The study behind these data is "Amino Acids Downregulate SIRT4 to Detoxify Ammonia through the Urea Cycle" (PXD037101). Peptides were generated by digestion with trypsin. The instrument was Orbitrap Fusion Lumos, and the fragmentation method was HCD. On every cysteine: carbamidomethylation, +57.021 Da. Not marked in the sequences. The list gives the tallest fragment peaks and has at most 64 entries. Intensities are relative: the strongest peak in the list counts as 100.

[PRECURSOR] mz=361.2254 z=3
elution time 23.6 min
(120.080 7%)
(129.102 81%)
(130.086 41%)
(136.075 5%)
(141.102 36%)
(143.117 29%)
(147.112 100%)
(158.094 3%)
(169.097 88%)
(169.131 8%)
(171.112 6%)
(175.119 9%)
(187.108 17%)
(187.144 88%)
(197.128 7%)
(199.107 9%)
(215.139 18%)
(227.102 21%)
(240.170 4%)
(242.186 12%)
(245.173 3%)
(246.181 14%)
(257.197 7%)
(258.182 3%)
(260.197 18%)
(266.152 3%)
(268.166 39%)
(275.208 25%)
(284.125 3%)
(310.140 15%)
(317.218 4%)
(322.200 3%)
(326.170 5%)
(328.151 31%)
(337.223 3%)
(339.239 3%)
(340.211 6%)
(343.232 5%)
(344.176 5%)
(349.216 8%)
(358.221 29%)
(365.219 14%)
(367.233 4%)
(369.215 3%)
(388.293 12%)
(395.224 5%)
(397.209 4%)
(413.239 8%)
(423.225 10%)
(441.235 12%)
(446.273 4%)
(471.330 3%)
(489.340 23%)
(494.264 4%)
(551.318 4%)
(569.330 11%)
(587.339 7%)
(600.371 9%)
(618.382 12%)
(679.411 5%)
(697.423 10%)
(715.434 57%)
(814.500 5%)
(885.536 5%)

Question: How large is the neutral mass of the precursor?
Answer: Mass (neutral) 1080.654 Da, computed as (m/z − 1.00728) × 3.

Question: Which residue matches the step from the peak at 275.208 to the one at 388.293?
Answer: The distance between the peaks is 113.085, which fits the residue mass of leucine or isoleucine (L/I), 113.084.

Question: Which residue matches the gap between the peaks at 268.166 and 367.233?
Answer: Peak-to-peak difference 99.067; matches valine (V), residue mass 99.068.

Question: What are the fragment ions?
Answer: 129.102 [y(1)-H2O], 130.086 [y(1)-NH3], 147.112 [y(1)], 169.131 [a(2)], 197.128 [b(2)], 240.170 [a(3)], 245.173 [y(4)++], 257.197 [y(2)-H2O], 258.182 [y(2)-NH3], 268.166 [b(3)], 275.208 [y(2)], 310.140 [int PET-H2O], 326.170 [int VPE], 328.151 [int PET], 339.239 [a(4)], 343.232 [int TLK], 349.216 [y(6)-H2O++], 358.221 [y(6)++], 365.219 [int PAVP], 367.233 [b(4)], 388.293 [y(3)], 397.209 [int AVPE], 441.235 [int PETL], 446.273 [b(5)-H2O], 471.330 [y(4)-H2O], 489.340 [y(4)], 494.264 [int PAVPE], 569.330 [int PETLK], 600.371 [y(5)-H2O], 618.382 [y(5)], 697.423 [y(6)-H2O], 715.434 [y(6)], 814.500 [y(7)], 885.536 [y(8)]

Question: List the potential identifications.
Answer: VPAVPETLKK 99%

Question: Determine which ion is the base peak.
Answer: m/z 147.112, ion y(1), the last residue (K), charge 1+.